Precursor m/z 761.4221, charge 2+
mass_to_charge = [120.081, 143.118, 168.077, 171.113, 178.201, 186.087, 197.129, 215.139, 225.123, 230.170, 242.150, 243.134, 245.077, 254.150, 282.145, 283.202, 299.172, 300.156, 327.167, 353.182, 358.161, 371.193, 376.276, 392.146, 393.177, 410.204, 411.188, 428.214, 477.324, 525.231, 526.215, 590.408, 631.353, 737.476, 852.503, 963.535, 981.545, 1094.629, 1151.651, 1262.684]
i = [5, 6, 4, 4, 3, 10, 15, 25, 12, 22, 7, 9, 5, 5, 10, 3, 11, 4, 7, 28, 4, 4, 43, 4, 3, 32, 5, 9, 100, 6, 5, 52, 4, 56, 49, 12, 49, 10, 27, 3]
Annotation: 120.08 F immonium, 143.12 int(GL-CO), 171.11 int(GL), 186.09 int(QG), 215.14 a2, 225.12 b2-H2O, 230.17 tag ion, 242.15 int(LQ), 243.13 b2, 245.08 int(ED), 282.15 int(GLE-H2O), 299.17 int(LQG), 300.16 int(GLE), 353.18 b3-H2O, 358.16 int(LED), 371.19 b3, 376.28 y1, 392.15 int(EDF), 410.20 b4-H2O, 411.19 b4-NH3, 428.21 b4, 477.32 y2, 590.41 y3, 631.35 y9-H2O++, 737.48 y4, 852.50 y5, 963.54 y6-H2O, 981.55 y6, 1094.63 y7, 1151.65 y8, 1262.68 y9-NH3
Call: ELQGLEDFITK(+229.16) 99%
Calculated monoisotopic mass: 1520.8289 Da | Mass error: +0.5 ppm | Backbone bonds with an ion: 9 of 10 | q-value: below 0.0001 | Measured neutral mass: 1520.830 Da | Residues the ladder does not order: E1-L2

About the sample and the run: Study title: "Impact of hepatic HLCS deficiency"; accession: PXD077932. Sample source (organism): Mus musculus. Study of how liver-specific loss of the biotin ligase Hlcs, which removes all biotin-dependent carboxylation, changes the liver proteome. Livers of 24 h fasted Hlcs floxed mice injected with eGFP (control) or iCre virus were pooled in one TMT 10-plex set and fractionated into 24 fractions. Recorded for this sample: run type: fraction series; material: liver; genotype: Hlcs floxed; time: 24 h fasted; tmt mix: eGFP-injected control and iCre-injected Hlcs liver knockout; fraction: 15. Proteolysis was carried out with trypsin. Fragmentation: HCD; instrument: Orbitrap Fusion Lumos.